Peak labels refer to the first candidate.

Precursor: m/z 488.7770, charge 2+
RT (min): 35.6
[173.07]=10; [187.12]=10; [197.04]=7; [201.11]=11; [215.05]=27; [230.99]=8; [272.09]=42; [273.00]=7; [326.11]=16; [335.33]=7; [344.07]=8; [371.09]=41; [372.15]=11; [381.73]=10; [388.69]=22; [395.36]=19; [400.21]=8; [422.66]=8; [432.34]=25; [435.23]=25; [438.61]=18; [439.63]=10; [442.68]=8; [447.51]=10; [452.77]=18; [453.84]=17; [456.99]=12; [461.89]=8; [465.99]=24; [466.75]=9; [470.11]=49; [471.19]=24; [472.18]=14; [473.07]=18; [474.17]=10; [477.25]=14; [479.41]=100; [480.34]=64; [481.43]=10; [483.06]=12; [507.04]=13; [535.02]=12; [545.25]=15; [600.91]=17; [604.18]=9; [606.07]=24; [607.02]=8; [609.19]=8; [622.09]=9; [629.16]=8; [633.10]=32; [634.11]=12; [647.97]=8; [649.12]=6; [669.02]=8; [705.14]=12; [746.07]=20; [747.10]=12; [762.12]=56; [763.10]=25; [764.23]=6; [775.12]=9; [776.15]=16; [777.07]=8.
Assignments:
- y2, 272.09
- y3, 371.09
- y4, 470.11
- y5, 633.10
- y6, 762.12
- y6^2+, 381.73
- b2, 215.05
- b3, 344.07
- b4, 507.04
- b5, 606.07
- b6, 705.14
- b2-H2O, 197.04
- b3-H2O, 326.11
- a2, 187.12
- p-H2O^2+, 479.41
- y3 isotope, 372.15
- b5 isotope, 607.02
- y5 isotope, 634.11
- y6 isotope, 763.10
Likeliest peptide: LTEYVVPR
Probability: 0.99
Runners-up: none
Modified residues: none | Formula: C45H73N11O13 | Monoisotopic mass: 975.5389 Da | Precursor mass error: +0.5 ppm | Explained intensity: 45% | Bond coverage: 5 of 7 | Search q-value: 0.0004 | Precursor neutral mass: 975.539 Da | Order taken from the database: L1-T2, P7-R8

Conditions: The enzyme used for digestion was trypsin. Fragmentation type: CID. Fragments were measured at unit resolution, so match them within 0.5 m/z.